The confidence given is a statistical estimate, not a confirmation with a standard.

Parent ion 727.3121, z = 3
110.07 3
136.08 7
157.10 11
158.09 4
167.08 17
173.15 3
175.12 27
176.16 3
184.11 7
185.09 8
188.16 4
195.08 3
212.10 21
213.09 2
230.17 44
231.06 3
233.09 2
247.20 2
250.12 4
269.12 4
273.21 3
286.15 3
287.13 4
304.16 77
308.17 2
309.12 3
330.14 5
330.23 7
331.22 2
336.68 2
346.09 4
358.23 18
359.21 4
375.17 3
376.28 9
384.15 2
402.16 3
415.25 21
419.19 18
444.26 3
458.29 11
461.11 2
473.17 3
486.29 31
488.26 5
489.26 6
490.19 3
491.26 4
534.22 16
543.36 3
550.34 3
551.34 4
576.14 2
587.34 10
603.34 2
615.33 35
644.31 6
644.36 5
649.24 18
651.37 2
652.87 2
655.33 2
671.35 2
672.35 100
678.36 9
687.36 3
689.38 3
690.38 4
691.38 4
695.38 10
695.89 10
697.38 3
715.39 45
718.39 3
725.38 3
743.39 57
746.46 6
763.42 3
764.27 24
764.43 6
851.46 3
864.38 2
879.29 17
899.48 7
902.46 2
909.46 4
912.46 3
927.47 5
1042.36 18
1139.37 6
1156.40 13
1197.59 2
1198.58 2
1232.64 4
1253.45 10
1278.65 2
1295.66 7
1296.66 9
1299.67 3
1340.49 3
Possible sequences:
* [TMT6plex]-QGAEGAPSPNYDDDDDER 99%
Modified residues: a TMT 6/10/11-plex tag on the N-terminus; Elemental formula: C85[13C]4H131N24[15N]O39; Share of listed intensity explained: 78%; Bond coverage: 17 of 17; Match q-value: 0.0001; Species: Sus scrofa; Observed mass: 2178.914 Da; Residues whose order the peaks leave open: none
Fragment matches: 136.08 [imm. Y], 157.10 [internal-PS-CO], 158.09 [y_1-NH3], 167.08 [internal-PS-H2O], 175.12 [y_1], 184.11 [internal-PN-CO], 185.09 [internal-PS], 212.10 [internal-PN], 230.17 [cleaved tag], 231.06 [internal-DD], 286.15 [y_2-H2O], 287.13 [y_2-NH3], 304.16 [y_2], 330.23 [a_1], 346.09 [internal-DDD], 358.23 [b_1], 375.17 [internal-PNY], 402.16 [y_3-NH3], 415.25 [b_2], 419.19 [y_3], 458.29 [a_3], 461.11 [internal-DDDD], 486.29 [b_3], 490.19 [internal-PNYD], 534.22 [y_4], 587.34 [a_4], 615.33 [b_4], 644.36 [a_5], 649.24 [y_5], 655.33 [b_5-NH3], 672.35 [b_5], 715.39 [a_6], 725.38 [b_6-H2O], 743.39 [b_6], 764.27 [y_6], 879.29 [y_7], 899.48 [a_8], 909.46 [b_8-H2O], 927.47 [b_8], 1042.36 [y_8], 1139.37 [y_9-NH3], 1156.40 [y_9], 1253.45 [y_10], 1340.49 [y_11]

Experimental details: Taxon: Sus scrofa domesticus. Sample details: material: lung tissue; tmt mix: control and hydrogen sulfide inhalation lung samples; fraction: fraction 4. Protein cleavage by trypsin. Which instrument and fragmentation? Orbitrap Fusion Lumos and HCD.